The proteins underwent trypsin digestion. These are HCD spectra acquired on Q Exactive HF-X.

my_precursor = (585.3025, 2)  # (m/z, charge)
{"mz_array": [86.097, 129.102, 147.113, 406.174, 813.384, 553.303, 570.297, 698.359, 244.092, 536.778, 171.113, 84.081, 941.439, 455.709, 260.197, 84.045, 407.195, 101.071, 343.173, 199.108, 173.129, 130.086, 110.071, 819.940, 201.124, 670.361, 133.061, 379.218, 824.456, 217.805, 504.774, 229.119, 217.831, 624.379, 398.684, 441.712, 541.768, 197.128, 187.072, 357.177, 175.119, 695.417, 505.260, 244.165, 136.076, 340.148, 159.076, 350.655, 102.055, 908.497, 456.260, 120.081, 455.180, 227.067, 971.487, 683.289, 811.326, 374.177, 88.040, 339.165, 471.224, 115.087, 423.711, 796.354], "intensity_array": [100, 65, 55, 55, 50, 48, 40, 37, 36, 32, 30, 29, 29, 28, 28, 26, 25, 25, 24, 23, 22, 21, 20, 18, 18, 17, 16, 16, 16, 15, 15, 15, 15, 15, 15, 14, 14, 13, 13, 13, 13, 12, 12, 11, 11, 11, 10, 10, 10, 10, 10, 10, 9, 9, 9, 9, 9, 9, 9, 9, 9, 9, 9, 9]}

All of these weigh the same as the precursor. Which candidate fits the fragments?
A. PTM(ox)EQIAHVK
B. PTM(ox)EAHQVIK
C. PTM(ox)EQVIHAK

B = PTM(ox)EAHQVIK. Matched b and y ions per candidate: 6 for A, 12 for B and 6 for C.

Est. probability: 0.99
Peak identities:
- imm E-H2O, 84.05
- imm K-NH3, 84.08
- imm L/I, 86.10
- imm Q, 101.07
- imm E, 102.06
- imm H, 110.07
- y1-H2O, 129.10
- y1-NH3, 130.09
- y1, 147.11
- a2, 171.11
- b2, 199.11
- y2, 260.20
- b7^2+, 406.17
- b8^2+, 455.71
- y9-CH4SO^2+, 504.77
- y9^2+, 536.78
- precursor-CH4SO^2+, 553.30
- y5, 624.38
- b6, 683.29
- y6, 695.42
- b7, 811.33
- y7, 824.46
- y8, 971.49